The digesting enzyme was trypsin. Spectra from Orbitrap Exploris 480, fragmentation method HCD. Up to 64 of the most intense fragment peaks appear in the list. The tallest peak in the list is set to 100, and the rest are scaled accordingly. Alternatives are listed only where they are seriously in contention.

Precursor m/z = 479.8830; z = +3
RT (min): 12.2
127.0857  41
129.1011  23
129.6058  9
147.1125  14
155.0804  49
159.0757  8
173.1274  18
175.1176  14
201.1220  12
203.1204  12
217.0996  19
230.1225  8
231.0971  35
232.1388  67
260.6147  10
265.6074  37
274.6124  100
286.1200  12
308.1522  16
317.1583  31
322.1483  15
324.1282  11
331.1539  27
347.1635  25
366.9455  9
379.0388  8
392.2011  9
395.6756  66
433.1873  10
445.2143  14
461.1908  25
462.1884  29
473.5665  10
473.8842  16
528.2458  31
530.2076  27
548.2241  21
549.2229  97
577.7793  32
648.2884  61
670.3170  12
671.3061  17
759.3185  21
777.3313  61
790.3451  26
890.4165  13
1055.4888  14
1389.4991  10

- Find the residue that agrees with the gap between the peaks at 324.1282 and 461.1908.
  The difference is 137.0626, which corresponds to histidine (H), residue mass 137.0589.

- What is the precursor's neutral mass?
  It comes to 1436.627 Da, via (m/z − 1.00728) × 3.

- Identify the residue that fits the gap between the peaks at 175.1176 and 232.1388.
  They sit 57.0212 apart, and that matches glycine (G) (residue mass 57.0215).

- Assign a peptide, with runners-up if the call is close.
  1) HADHSLEVSDDGR 99%

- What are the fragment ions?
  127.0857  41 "unassigned"
129.1011  23 "unassigned"
129.6058  9 "unassigned"
147.1125  14 "unassigned"
155.0804  49 "unassigned"
159.0757  8 "unassigned"
173.1274  18 "int SL-28"
175.1176  14 "y1"
201.1220  12 "int SL"
203.1204  12 "unassigned"
217.0996  19 "unassigned"
230.1225  8 "unassigned"
231.0971  35 "b4(2+)"
232.1388  67 "y2"
260.6147  10 "unassigned"
265.6074  37 "b5-18(2+)"
274.6124  100 "b5(2+)"
286.1200  12 "unassigned"
308.1522  16 "unassigned"
317.1583  31 "unassigned"
322.1483  15 "b6-18(2+)"
324.1282  11 "b3"
331.1539  27 "b6(2+)"
347.1635  25 "y3"
366.9455  9 "unassigned"
379.0388  8 "unassigned"
392.2011  9 "unassigned"
395.6756  66 "b7(2+)"
433.1873  10 "unassigned"
445.2143  14 "unassigned"
461.1908  25 "b4"
462.1884  29 "y4"
473.5665  10 "unassigned"
473.8842  16 "unassigned"
528.2458  31 "unassigned"
530.2076  27 "b5-18"
548.2241  21 "unassigned"
549.2229  97 "y5"
577.7793  32 "unassigned"
648.2884  61 "y6"
670.3170  12 "unassigned"
671.3061  17 "unassigned"
759.3185  21 "y7-18"
777.3313  61 "y7"
790.3451  26 "b7"
890.4165  13 "y8"
1055.4888  14 "unassigned"
1389.4991  10 "unassigned"

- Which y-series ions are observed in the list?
  y1, y2, y3, y4, y5, y6, y7 and y8.

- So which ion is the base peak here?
  The m/z 274.6124 peak is b5(2+), meaning the first 5 residues (HADHS), charge 2+.